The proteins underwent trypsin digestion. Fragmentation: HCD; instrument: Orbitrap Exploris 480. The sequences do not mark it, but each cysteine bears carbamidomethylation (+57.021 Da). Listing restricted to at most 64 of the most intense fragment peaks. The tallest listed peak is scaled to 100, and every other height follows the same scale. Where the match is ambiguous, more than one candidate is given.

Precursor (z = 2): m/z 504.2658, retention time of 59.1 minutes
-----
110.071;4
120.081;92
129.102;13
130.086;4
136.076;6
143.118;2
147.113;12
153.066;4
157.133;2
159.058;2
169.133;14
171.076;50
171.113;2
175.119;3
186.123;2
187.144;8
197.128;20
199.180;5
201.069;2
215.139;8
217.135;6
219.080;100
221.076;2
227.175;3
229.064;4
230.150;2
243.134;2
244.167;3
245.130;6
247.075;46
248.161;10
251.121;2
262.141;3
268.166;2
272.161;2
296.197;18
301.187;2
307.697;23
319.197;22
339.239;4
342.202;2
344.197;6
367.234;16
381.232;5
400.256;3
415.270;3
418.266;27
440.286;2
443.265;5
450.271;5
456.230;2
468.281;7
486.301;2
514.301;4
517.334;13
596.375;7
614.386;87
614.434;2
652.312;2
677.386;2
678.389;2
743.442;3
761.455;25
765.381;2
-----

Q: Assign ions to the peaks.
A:
- y1, 147.113
- y2, 248.161
- y3, 319.197
- y4, 418.266
- y5, 517.334
- y6, 614.386
- y6^2+, 307.697
- y7, 761.455
- y7^2+, 381.232
- b2, 247.075
- y1-18, 129.102
- y1-17, 130.086
- y2-18, 230.150
- y3-18, 301.187
- y4-18, 400.256
- y6-18, 596.375
- y7-18, 743.442
- b2-18, 229.064
- a2, 219.080
- internal VA-28, 143.118
- internal PV-28, 169.133
- internal VA, 171.113
- internal PV, 197.128
- internal FP-28, 217.135
- internal FP, 245.130
- internal VAT, 272.161
- internal PVV, 296.197
- internal FPV, 344.197
- internal PVVA, 367.234
- internal FPVV, 443.265
- internal PVVAT, 468.281
- imm F, 120.081

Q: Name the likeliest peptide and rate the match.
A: DMFPVVATK
Confidence: confident

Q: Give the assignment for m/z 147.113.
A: mz=147.113; ion=y1; description=the last residue (K), charge 1+

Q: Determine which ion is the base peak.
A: At m/z 219.080 the ion is a2, which denotes the first 2 residues (DM), charge 1+, minus CO.

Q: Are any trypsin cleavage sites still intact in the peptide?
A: No missed sites.